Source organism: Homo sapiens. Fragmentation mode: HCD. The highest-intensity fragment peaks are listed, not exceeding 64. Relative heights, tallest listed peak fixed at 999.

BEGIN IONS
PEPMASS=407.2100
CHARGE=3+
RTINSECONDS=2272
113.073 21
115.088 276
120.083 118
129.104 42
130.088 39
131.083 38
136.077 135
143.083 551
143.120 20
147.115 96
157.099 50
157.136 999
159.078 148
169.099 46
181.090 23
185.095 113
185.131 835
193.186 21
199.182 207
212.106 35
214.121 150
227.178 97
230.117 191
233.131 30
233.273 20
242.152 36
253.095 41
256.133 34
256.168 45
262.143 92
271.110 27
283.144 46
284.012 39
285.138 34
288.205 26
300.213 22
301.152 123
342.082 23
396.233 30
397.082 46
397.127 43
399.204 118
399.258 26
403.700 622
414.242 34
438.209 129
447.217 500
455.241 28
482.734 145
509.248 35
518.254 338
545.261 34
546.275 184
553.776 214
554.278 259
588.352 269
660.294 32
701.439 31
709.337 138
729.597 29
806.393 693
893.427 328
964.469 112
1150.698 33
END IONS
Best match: LAAASPYFHDK
Estimated confidence: very high
Modifications: none
Formula: C57H82N14O16
Calculated monoisotopic mass: 1218.6033 Da
Precursor error: +4.0 ppm
Intensity explained: 85%
Residues whose order the peaks leave open: none
Fragment matches:
y1	147.12
y2	262.14
y3	399.20
y4	546.28
y5	709.34
y6	806.39
y6++	403.70
y7	893.43
y7++	447.22
y8	964.47
y8++	482.73
y9++	518.25
y10++	553.78
b2	185.13
b3	256.17
b5	414.24
y1-H2O	129.10
y1-NH3	130.09
y7-H2O++	438.21
y9-H2O++	509.25
y10-NH3++	545.26
b5-H2O	396.23
a2	157.14
int. AA-CO	115.09
int. AS-CO	131.08
int. AA	143.08
int. SP-CO	157.10
int. AS	159.08
int. SP	185.10
int. AAS-H2O	212.11
int. AAA	214.12
int. AAS	230.12
int. HD	253.10
int. ASP	256.13
int. FH	285.14
imm(F)	120.08
imm(Y)	136.08
y10++ isotope	554.28